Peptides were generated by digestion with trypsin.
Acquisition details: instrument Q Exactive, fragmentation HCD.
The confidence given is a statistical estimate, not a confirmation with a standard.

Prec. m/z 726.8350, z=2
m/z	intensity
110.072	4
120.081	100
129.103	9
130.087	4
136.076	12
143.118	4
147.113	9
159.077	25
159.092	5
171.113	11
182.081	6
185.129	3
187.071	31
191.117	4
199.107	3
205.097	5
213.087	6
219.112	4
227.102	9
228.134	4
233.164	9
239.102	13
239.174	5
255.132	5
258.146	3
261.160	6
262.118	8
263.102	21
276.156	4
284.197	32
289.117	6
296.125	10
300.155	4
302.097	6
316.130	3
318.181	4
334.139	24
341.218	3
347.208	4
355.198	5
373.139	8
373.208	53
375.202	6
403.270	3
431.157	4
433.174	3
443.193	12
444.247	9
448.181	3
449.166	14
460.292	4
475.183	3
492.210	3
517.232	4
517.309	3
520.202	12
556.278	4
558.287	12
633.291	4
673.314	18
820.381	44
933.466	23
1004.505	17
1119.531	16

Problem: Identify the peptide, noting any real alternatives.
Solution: DAFDALFDNAPEK
ID confidence: 0.99

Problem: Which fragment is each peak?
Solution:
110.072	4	unknown
120.081	100	F immonium
129.103	9	y1-H2O
130.087	4	y1-NH3
136.076	12	unknown
143.118	4	unknown
147.113	9	y1
159.077	25	a2
159.092	5	unknown
171.113	11	unknown
182.081	6	unknown
185.129	3	int AL
187.071	31	b2
191.117	4	int AF-CO
199.107	3	int PE-CO
205.097	5	unknown
213.087	6	unknown
219.112	4	int AF
227.102	9	int PE
228.134	4	unknown
233.164	9	int LF-CO
239.102	13	unknown
239.174	5	unknown
255.132	5	unknown
258.146	3	y2-H2O
261.160	6	int LF
262.118	8	unknown
263.102	21	int FD
276.156	4	y2
284.197	32	unknown
289.117	6	unknown
296.125	10	unknown
300.155	4	int DAL
302.097	6	unknown
316.130	3	b3-H2O
318.181	4	unknown
334.139	24	b3
341.218	3	unknown
347.208	4	unknown
355.198	5	y3-H2O
373.139	8	unknown
373.208	53	y3
375.202	6	unknown
403.270	3	unknown
431.157	4	b4-H2O
433.174	3	unknown
443.193	12	unknown
444.247	9	y4
448.181	3	int FDNA
449.166	14	b4
460.292	4	unknown
475.183	3	unknown
492.210	3	a5
517.232	4	unknown
517.309	3	unknown
520.202	12	b5
556.278	4	unknown
558.287	12	y5
633.291	4	b6
673.314	18	y6
820.381	44	y7
933.466	23	y8
1004.505	17	y9
1119.531	16	y10

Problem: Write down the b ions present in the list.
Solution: b2, b3, b4, b5 and b6.

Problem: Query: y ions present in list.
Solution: y1, y2, y3, y4, y5, y6, y7, y8, y9 and y10.

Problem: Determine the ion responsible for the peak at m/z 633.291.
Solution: m/z 633.291 = b6; the first 6 residues (DAFDAL), charge 1+.